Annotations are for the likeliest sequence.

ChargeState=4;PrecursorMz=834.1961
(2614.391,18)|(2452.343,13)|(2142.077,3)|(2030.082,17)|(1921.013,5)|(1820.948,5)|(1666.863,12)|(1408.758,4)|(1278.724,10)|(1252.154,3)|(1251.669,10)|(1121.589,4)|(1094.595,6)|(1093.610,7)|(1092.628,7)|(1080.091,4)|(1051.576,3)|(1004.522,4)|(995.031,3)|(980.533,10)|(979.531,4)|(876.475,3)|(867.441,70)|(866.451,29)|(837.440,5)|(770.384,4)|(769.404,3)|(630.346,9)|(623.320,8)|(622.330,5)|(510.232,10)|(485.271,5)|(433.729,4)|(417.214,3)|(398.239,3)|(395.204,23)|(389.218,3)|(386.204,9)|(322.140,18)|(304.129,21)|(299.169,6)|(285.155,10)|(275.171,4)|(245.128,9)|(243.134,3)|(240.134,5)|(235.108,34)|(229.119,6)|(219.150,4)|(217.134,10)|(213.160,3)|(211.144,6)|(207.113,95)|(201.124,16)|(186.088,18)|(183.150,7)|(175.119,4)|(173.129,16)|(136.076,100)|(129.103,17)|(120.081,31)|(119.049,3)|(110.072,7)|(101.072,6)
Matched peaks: 175.119 is y1 +R, 395.204 is y3 +GY, 510.232 is y4 +N[Deamidated], 623.320 is y5 +L, 770.384 is y6 +F, 867.441 is y7 +P, 980.533 is y8 +I, 1093.610 is y9 +I, 1408.758 is y12 +ESV, 837.440 is y14^2 +HQ, 1080.091 is y18^2, 1251.669 is y21^2 +EDV, 235.108 is b2 +AY, 322.140 is b3 +S, 2142.077 is b19, 304.129 is b3-H2O, 417.214 is b4-H2O, 207.113 is a2, 173.129 is int SL-CO, 183.150 is int IP-CO, 186.088 is int GQ, 201.124 is int SL, 211.144 is int IP, 213.160 is int VI, 217.134 is int PF-CO, 229.119 is int LN[Deamidated], 243.134 is int IE, 245.128 is int PF, 285.155 is int GQV, 386.204 is int SLGQ, 398.239 is int LGQV, 101.072 is Q immonium, 110.072 is H immonium, 120.081 is F immonium, 136.076 is Y immonium
Proposed peptide: AYSLGQVIEDVKPFIHQESVIIPFLN[Deamidated]GYR - near certain
PTMs: deamidation on N26; Theoretical neutral mass: 3332.7445 Da; Precursor error: +3.2 ppm; Source protein: Uncharacterized oxidoreductase YkpB (ykpB, O31717); Taxon: Bacillus subtilis; Measured neutral mass: 3332.755 Da; Order not shown by the fragments: A1-Y2, L4-I8, E9-V11, K12-I15, H16-Q17, E18-S19, G27-Y28

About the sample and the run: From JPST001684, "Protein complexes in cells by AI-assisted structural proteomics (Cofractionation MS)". Taxon: Bacillus subtilis subsp. subtilis str. 168. Recorded for this sample: strain: 168. Peptides were generated by digestion with trypsin. Mass spectrometer used: Q Exactive.